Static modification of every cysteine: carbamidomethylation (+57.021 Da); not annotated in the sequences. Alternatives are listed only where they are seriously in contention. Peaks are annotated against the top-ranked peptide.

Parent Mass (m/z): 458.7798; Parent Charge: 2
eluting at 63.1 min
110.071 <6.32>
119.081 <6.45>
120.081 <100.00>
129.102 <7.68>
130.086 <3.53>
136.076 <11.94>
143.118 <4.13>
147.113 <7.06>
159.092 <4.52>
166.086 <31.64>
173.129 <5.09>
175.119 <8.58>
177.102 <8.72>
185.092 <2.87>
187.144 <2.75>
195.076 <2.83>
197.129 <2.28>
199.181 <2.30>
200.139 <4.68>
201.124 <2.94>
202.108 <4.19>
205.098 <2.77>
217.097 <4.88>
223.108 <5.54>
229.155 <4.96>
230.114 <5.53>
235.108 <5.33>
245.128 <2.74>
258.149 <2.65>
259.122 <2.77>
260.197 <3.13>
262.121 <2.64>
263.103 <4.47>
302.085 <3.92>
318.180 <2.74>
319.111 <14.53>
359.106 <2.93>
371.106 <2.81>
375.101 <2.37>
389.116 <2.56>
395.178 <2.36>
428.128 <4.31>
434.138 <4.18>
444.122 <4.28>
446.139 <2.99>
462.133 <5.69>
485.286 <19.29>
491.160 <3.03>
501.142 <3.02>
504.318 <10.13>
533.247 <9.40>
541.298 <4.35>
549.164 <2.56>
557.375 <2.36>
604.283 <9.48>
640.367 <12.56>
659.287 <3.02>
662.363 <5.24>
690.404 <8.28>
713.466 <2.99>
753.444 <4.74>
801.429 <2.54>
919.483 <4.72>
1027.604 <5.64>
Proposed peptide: unidentified

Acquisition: The protease here was trypsin. MS used: Orbitrap Exploris 480.